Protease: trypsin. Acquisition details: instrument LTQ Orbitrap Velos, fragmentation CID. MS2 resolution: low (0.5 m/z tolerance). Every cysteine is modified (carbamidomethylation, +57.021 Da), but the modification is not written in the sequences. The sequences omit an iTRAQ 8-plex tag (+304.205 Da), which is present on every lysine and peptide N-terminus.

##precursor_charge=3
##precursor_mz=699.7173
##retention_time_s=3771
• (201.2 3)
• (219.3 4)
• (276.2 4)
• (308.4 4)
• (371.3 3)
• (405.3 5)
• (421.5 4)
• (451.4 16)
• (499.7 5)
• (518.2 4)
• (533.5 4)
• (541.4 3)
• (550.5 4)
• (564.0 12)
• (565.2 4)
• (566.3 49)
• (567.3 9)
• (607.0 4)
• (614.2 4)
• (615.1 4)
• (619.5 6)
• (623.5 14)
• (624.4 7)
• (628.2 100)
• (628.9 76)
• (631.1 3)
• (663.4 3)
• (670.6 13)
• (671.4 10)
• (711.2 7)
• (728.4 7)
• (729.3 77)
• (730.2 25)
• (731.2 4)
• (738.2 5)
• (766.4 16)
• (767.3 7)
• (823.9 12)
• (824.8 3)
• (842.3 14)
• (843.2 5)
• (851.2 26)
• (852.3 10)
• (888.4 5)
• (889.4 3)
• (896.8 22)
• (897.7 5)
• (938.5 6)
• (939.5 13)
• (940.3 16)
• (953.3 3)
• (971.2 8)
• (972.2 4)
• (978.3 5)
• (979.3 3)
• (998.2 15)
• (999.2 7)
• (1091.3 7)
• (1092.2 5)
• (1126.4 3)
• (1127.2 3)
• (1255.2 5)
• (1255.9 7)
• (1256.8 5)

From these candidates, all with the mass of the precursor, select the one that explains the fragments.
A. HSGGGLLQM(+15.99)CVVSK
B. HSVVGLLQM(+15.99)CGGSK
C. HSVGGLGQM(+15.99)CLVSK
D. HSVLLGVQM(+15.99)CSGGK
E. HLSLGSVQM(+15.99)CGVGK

Best fit: E

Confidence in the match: very likely
Matched peaks:
m/z 451.4: y1
m/z 499.7: b7 2+
m/z 564.0: b8 2+
m/z 614.2: a3
m/z 628.2: b9-H2O 2+
m/z 671.4: y10 2+
m/z 728.4: y11 2+
m/z 823.9: b13 2+
m/z 953.3: y6-H2O
m/z 971.2: y6
m/z 972.2: y6 13C
m/z 998.2: b7
m/z 999.2: b7 13C
m/z 1126.4: b8